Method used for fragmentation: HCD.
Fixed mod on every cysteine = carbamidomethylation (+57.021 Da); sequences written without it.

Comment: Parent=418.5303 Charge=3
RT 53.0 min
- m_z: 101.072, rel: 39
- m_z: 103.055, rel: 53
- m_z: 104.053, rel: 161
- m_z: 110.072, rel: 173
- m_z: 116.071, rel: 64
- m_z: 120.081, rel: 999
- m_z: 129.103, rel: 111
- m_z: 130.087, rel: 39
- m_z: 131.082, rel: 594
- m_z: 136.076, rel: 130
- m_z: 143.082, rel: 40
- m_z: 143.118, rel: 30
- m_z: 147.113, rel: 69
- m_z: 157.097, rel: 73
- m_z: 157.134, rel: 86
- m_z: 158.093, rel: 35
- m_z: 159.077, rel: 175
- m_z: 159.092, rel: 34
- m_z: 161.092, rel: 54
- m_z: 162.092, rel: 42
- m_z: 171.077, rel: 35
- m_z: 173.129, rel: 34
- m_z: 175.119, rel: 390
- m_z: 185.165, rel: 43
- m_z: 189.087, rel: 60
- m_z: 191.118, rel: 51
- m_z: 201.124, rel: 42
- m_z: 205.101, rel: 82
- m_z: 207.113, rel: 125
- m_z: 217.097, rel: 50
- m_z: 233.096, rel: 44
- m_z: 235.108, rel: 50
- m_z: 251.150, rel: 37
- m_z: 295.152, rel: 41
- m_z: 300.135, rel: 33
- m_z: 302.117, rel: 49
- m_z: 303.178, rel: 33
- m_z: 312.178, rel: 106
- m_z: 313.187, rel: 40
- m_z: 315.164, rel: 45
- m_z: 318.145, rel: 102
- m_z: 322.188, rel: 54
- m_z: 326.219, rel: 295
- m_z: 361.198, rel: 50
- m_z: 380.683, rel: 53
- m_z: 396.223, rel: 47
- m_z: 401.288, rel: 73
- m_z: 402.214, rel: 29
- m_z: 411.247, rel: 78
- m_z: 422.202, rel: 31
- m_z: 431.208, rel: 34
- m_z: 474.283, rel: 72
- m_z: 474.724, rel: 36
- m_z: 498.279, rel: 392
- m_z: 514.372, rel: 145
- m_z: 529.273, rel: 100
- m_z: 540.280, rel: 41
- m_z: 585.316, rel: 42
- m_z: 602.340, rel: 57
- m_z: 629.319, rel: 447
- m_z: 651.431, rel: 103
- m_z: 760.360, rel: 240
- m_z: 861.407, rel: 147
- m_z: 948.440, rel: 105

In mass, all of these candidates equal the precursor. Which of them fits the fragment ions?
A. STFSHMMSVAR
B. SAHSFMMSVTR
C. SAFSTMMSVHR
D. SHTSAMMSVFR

C
The b and y ion matches total 2 for A, 2 for B, 13 for C and 2 for D.

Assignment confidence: very strong
Marked peaks: M immonium 104.053, H immonium 110.072, F immonium 120.081, a2 131.082, y1-NH3 158.093, b2 159.077, int(ST-CO) 161.092, int(ST-H2O) 171.077, y1 175.119, int(ST) 189.087, int(TM-CO) 205.101, int(FS-CO) 207.113, int(FS-H2O) 217.097, int(TM) 233.096, int(FS) 235.108, y2-NH3 295.152, y2 312.178, y5 2+ 315.164, y6 2+ 380.683, y3 411.247, y7-H2O 2+ 422.202, y7 2+ 431.208, y8 2+ 474.724, y4 498.279, y5 629.319, y6 760.360, y7 861.407, y8 948.440